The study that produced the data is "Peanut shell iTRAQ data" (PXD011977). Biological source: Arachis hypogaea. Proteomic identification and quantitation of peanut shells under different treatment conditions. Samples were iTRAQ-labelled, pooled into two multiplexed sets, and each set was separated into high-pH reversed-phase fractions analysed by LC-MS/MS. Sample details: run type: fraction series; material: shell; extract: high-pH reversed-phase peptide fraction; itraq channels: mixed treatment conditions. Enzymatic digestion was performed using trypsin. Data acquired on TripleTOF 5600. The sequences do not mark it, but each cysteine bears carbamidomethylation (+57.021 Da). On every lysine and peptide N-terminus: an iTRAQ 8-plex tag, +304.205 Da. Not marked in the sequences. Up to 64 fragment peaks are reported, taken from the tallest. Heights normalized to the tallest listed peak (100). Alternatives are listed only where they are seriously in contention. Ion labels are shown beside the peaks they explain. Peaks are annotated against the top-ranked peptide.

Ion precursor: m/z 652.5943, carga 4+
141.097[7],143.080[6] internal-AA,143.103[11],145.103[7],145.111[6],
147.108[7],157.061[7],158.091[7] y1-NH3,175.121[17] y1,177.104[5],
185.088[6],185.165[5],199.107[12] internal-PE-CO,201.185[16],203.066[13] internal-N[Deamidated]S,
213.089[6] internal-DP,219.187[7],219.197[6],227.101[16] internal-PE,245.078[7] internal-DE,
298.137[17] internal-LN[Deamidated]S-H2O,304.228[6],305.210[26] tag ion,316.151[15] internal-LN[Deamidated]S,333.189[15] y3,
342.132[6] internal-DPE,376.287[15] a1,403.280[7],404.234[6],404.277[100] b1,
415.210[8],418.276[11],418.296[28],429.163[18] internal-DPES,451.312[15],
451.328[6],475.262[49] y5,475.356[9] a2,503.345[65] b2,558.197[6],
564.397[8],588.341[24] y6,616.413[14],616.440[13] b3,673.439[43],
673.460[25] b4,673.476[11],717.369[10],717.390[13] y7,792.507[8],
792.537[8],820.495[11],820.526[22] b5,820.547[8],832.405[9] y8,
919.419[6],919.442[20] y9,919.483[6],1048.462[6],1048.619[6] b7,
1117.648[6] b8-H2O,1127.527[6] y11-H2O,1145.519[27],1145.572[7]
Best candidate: VVLGFLN[Deamidated]SLVDPESDELAAASR (probable, 90%) / VVLGFLNSLVDPESDELAAASR as its M+1 isotope (unlikely, 5%)
The 1 Da shift has two readings: isotope or deamidation.
PTMs: deamidation on N7; Elemental formula: C108[13C]7H187N28[15N]O39; Monoisotopic mass: 2606.3746 Da; Error: -10.2 ppm; Bonds covered: 13 of 21; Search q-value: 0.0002; Taxon: Arachis hypogaea; Measured neutral mass: 2606.348 Da